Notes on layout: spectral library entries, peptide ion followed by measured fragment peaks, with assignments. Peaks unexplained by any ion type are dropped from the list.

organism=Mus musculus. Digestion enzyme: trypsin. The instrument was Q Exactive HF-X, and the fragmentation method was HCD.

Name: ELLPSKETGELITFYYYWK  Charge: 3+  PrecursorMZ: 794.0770
m=215.1393 h=100 a2; m=1070.4976 h=94 y7; m=243.1340 h=81 b2; m=333.1926 h=45 y2;
m=822.3772 h=43 y5; m=969.4461 h=40 y6; m=659.3182 h=36 y4; m=955.5151 h=34 b9;
m=496.2523 h=30 y3; m=1084.5560 h=30 b10; m=1183.5809 h=25 y8; m=1197.6414 h=21 b11;
m=225.1227 h=16 b2-H2O; m=412.1854 h=15 int(TFY); m=313.1861 h=14 int(PSK); m=927.5201 h=13 a9;
m=327.1323 h=12 int(YY); m=356.2201 h=11 b3; m=474.2052 h=9 int(FYY); m=442.2285 h=9 int(PSKE);
m=575.2509 h=7 int(TFYY); m=543.2776 h=7 int(PSKET); m=1296.6686 h=7 y9; m=1483.7227 h=6 y11 iso1;
m=1583.7573 h=5 y12; m=1712.7916 h=5 y13; m=1482.7300 h=5 y11
Reliability: 0.99